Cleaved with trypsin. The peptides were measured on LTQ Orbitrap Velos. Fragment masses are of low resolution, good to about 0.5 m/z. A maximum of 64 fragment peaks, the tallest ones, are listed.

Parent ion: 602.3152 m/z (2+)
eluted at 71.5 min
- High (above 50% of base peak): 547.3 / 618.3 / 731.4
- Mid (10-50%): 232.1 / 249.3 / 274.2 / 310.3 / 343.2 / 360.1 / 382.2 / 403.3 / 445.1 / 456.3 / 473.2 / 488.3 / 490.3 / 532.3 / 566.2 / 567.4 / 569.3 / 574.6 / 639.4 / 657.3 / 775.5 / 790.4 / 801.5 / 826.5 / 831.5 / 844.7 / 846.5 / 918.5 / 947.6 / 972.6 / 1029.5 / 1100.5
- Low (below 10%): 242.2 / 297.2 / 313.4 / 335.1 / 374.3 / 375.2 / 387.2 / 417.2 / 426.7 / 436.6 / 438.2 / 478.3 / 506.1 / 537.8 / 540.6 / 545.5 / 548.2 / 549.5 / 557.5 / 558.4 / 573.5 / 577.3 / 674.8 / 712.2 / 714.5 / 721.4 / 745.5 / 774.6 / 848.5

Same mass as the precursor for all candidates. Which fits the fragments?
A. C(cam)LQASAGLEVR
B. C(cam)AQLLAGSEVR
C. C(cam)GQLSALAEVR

B, which is C(cam)AQLLAGSEVR. Tally of matched b and y ions: 7 for A, 15 for B and 5 for C.

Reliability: confident
Fragment annotation: 618.3 (y6); 731.4 (y7); 547.3 (y5); 657.3 (b6); 473.2 (b4); 844.7 (y8); 360.1 (b3); 972.6 (y9); 569.3 (b5-NH3); 826.5 (y8-H2O); 456.3 (b4-NH3); 490.3 (y4); 1029.5 (b10); 801.5 (b8); 274.2 (y2); 639.4 (b6-H2O); 403.3 (y3); 343.2 (b3-NH3); 232.1 (b2); 548.2 (y5 iso1)